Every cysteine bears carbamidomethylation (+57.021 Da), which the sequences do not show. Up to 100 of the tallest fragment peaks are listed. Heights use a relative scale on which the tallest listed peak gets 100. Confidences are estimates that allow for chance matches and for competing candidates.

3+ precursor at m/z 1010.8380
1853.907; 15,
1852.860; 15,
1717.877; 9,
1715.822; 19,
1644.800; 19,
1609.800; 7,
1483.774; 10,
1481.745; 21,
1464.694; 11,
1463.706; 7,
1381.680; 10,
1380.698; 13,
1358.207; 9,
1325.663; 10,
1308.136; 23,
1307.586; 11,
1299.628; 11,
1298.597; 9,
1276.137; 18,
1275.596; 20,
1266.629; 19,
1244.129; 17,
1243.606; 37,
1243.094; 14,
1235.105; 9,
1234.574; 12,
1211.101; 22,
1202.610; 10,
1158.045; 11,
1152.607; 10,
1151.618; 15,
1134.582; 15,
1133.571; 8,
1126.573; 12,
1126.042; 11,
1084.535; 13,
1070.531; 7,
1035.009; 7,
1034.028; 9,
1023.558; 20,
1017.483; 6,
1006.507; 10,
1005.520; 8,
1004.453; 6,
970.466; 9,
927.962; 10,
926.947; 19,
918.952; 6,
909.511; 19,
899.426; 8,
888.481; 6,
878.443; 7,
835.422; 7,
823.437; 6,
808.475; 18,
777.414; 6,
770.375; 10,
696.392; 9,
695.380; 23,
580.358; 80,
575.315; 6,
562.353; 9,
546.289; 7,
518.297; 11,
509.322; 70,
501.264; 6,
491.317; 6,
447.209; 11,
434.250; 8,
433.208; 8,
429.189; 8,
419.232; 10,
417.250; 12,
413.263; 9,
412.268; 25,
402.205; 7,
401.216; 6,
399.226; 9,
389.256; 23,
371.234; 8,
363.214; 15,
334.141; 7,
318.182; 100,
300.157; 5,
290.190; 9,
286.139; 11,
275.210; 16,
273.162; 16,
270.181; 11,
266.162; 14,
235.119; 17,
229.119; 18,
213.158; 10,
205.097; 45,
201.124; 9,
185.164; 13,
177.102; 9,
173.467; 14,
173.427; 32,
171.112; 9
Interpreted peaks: y2 275.210, y3 412.268, y4 509.322, y5 580.358, y6 695.380, y7 808.475, y8 909.511, y9 1023.558, y10 1151.618, y11 1266.629, y12 1380.698, y13 1481.745, y14 1644.800, y15 1715.822, y16 1852.860, y16++ 926.947, y18++ 1034.028, y19++ 1084.535, y20++ 1158.045, y22++ 1243.094, b2 205.097, b3 318.182, b4 417.250, b5 546.289, y10-NH3 1134.582, y13-H2O 1463.706, y13-NH3 1464.694, y22-NH3++ 1234.574, a2 177.102, a3 290.190, a4 389.256, a5 518.297, GI internal 171.112, IV-CO internal 185.164, VE-CO internal 201.124, IV internal 213.158, VE internal 229.119, PH internal 235.119, HK internal 266.162, GIV internal 270.181, VEG internal 286.139, EGL internal 300.157, PHK internal 363.214, GIVE internal 399.226, APHK internal 434.250, y22++ isotope 1243.606
Potential peptides: {"FGIVEGLM(+15.99)TTIHAYTNDQNTLDAPHKK": "very strong"}
PTMs: oxidation on M8; Formula: C133H208N36O43S; Calculated monoisotopic mass: 3029.4917 Da; Matched intensity: 62%; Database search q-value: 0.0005; Taxon: Fusobacterium nucleatum

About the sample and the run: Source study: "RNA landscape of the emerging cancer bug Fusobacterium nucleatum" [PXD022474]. Derived from Fusobacterium nucleatum subsp. nucleatum ATCC 23726. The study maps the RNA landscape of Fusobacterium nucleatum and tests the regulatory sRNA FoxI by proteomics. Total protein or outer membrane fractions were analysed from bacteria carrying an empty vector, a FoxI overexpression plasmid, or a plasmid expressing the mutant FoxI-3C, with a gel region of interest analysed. Conditions of this sample: strain: ATCC 23726. Proteolysis was carried out with trypsin. Instrument used: Orbitrap Fusion. Fragmentation used: HCD.